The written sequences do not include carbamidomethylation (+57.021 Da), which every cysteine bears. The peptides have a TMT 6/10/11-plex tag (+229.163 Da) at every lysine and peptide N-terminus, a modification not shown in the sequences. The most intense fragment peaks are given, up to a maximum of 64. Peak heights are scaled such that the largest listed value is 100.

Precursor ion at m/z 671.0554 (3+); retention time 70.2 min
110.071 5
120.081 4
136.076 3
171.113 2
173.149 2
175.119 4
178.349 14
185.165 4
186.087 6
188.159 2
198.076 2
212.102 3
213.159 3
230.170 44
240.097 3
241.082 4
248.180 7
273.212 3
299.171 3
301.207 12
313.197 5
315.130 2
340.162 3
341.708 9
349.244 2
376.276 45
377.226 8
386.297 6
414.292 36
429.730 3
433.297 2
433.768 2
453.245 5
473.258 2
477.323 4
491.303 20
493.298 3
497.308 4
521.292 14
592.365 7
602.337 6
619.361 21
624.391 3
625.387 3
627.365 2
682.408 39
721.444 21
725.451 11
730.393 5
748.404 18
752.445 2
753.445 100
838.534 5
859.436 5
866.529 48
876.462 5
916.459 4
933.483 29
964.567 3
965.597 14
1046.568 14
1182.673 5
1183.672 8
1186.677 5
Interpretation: AIPGGGALVLGQEQDK - 0.99
Elemental formula: C83[13C]8H153N21[15N]2O27 | Monoisotopic mass: 2010.1515 Da | Share of listed intensity explained: 77% | Backbone bonds with an ion: 13 of 15 | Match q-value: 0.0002 | Source protein: Sushi, von Willebrand factor type A, EGF and pentraxin domain-containing protein 1 (Svep1, A2AVA0) | Residues: 1543-1558 | Neutral mass: 2010.144 Da | Stretches of unproven order: P3-G5
Peak identities: internal-LG (171.113); internal-LV-CO (185.165); internal-GQ (186.087); internal-PGG (212.102); internal-LV (213.159); intact tag (230.170); a(1) (273.212); internal-LGQ (299.171); b(1) (301.207); internal-GQE (315.130); internal-PGGGA (340.162); y(1) (376.276); a(2) (386.297); b(2) (414.292); y(5)-H2O(2+) (429.730); internal-PGGGAL (453.245); y(2) (491.303); y(3)-NH3 (602.337); y(3) (619.361); b(5) (625.387); b(6) (682.408); a(7) (725.451); y(4)-H2O (730.393); y(4) (748.404); b(7) (753.445); a(8) (838.534); y(5)-NH3 (859.436); b(8) (866.529); y(5) (876.462); y(6)-NH3 (916.459); y(6) (933.483); b(9) (965.597); y(7) (1046.568)

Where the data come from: The study's record names Homo sapiens and Mus musculus. The digest was prepared with trypsin. Instrument and fragmentation method: LTQ Orbitrap, HCD.